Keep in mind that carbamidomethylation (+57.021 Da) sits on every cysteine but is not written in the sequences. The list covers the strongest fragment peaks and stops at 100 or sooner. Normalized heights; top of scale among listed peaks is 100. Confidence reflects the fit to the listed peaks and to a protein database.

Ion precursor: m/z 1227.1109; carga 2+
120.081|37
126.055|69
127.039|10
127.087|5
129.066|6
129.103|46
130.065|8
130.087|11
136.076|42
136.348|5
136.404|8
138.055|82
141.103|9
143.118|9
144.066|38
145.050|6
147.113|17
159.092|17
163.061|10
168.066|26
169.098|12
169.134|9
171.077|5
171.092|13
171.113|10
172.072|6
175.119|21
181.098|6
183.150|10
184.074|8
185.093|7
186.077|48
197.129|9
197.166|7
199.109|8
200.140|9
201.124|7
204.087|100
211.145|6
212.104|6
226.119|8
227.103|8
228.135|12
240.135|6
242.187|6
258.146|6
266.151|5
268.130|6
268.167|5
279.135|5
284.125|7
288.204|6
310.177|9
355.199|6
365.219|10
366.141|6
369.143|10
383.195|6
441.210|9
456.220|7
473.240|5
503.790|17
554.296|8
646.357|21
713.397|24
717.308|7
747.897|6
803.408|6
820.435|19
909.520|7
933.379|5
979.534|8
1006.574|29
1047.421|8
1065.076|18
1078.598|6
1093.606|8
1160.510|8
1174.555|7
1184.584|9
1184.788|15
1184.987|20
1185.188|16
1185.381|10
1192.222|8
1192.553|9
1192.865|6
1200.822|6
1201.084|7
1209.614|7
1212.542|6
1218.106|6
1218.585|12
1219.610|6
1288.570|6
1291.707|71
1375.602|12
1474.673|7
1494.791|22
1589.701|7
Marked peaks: Imm-F (120.08), y1-H2O+ (129.10), y1-NH3+ (130.09), Imm-Y (136.08), y1+ (147.11), b2+ (242.19), y2+ (310.18), y3-NH3+ (456.22), y3+ (473.24), y5+ (717.31), y7+ (933.38), b8+ (979.53), y8+ (1047.42), b9+ (1078.60), y9+ (1160.51), p-H2O++ (1218.11), p-NH3++ (1218.59), y10+ (1288.57), y11+ (1375.60), y12+ (1474.67), y13+ (1589.70)
Proposed peptide: KILSFFQDVSQLNTDDEYYK (very strong)
Calculated mass: 2452.1798 Da
Precursor mass error: +11.2 ppm
Bonds covered: 12 of 19
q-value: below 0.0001
Neutral mass: 2452.207 Da

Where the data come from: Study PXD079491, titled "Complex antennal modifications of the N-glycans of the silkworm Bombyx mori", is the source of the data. Sample source (organism): Bombyx mori. Sample details: extract: HILIC glycopeptide enrichment, trypsin in-solution digest. Protein digestion was performed with trypsin. Instrument: Q Exactive HF (fragmentation by HCD).